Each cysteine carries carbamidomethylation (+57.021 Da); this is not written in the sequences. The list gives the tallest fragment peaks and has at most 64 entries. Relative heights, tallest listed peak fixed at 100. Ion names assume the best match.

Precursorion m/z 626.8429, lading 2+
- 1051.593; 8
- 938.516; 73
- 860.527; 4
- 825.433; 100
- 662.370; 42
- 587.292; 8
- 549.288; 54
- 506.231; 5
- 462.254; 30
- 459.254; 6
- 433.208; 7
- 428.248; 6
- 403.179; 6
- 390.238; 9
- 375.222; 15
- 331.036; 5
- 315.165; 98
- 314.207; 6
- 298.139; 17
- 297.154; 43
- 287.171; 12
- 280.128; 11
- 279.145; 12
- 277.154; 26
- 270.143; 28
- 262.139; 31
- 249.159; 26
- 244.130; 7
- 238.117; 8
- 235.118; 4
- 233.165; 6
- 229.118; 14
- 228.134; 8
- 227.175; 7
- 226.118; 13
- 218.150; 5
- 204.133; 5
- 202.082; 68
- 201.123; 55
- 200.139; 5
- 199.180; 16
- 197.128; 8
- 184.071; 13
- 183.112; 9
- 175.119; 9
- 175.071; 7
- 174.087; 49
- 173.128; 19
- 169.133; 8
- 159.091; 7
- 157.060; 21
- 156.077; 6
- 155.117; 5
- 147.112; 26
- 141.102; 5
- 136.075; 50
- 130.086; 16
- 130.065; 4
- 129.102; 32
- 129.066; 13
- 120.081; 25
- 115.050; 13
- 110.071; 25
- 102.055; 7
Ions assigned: 147.11 y1 +K | 262.14 y2 +D | 375.22 y3 +I | 462.25 y4 +S | 549.29 y5 +S | 662.37 y6 +L | 825.43 y7 +Y | 938.52 y8 +L | 1051.59 y9 +L | 202.08 b2 +NS | 315.17 b3 +L | 428.25 b4 +L | 129.10 y1-H2O | 130.09 y1-NH3 | 244.13 y2-H2O | 184.07 b2-H2O | 297.15 b3-H2O | 298.14 b3-NH3 | 174.09 a2 | 287.17 a3 | 157.06 internal SS-H2O | 173.13 internal SL-CO | 175.07 internal SS | 183.11 internal SL-H2O | 199.18 internal LL-CO | 201.12 internal SL | 227.18 internal LL | 229.12 internal ID | 249.16 internal LY-CO | 277.15 internal LY | 314.21 internal SLL | 390.24 internal LLY | 403.18 internal SSID | 136.08 imm(Y)
Proposed sequence: NSLLYLSSIDK
Probability correct: 0.99
Chemical formula: C56H93N13O19 | Mass error: +0.1 ppm | Explained intensity: 79% | Bond coverage: 9 of 10 | Protein: Proteasome regulatory particle lid subunit (DASC09_038750, A0AAV5QNQ5) | Position in protein: 202-212 | Neutral mass: 1251.671 Da | Order not shown by the fragments: N1-S2

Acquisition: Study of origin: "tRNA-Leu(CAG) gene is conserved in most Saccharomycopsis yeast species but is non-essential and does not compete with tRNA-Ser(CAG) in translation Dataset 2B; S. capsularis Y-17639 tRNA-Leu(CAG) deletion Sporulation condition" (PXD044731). The sample is from Saccharomycopsis capsularis. Experimental condition: strain: NRRL Y-17639; genotype: tRNA-Leu(CAG) deletion; material: cells; treatment: sporulation condition; medium: YM agar; time: 24 days at 25 °C. Digestion: trypsin. Measured on Q Exactive. Where isotope peaks gave a fragment's charge, it was converted to its singly charged m/z.